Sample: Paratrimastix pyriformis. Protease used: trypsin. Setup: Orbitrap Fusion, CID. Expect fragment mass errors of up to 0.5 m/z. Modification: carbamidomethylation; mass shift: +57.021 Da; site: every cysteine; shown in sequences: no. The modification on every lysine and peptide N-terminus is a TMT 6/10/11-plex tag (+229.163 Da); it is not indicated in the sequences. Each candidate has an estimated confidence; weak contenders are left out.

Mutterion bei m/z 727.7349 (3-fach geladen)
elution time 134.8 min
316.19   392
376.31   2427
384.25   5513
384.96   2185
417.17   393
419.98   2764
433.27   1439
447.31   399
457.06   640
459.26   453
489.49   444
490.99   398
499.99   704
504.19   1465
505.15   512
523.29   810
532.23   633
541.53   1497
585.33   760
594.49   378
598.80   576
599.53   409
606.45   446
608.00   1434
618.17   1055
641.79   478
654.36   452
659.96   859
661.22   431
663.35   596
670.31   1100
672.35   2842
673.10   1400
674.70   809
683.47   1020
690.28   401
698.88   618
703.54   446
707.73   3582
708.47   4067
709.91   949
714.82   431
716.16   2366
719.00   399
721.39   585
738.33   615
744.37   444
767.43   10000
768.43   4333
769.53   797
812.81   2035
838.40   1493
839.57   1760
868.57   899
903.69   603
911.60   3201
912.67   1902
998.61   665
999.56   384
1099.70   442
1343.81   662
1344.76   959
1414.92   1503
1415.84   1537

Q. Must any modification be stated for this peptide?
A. Yes, record oxidation on M14.

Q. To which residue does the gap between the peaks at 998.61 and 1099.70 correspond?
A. The gap comes to 101.09. The residue that fits is threonine (T), residue mass 101.05.

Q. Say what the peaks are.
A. 376.31 = y1; 384.25 = y4(2+); 419.98 = y5(2+); 490.99 = b7-H2O(2+); 499.99 = b7(2+); 523.29 = y2; 541.53 = b8-H2O(2+) or y7(2+); 608.00 = b9(2+); 663.35 = b10-H2O(2+); 670.31 = y3; 672.35 = b10(2+); 683.47 = b4; 698.88 = b11-H2O(2+); 707.73 = b11(2+); 767.43 = y4; 768.43 = y4 M+1; 838.40 = y5; 903.69 = b14(2+); 911.60 = b6; 912.67 = b6 M+1; 998.61 = b7; 999.56 = b7 M+1; 1099.70 = b8; 1343.81 = b10; 1414.92 = b11; 1415.84 = b11 M+1

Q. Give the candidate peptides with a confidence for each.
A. {"INLIEVSTDEAPFM[Oxidation]K": "99%"}

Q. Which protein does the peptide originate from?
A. Clathrin heavy chain (PAPYR_10260, A0ABQ8U846), residues 224 to 238.

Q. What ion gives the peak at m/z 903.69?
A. Peak m/z 903.69 -> b14(2+): the first 14 residues (INLIEVSTDEAPFM), charge 2+.

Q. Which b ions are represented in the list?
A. b4, b6, b7, b8, b9, b10, b11 and b14.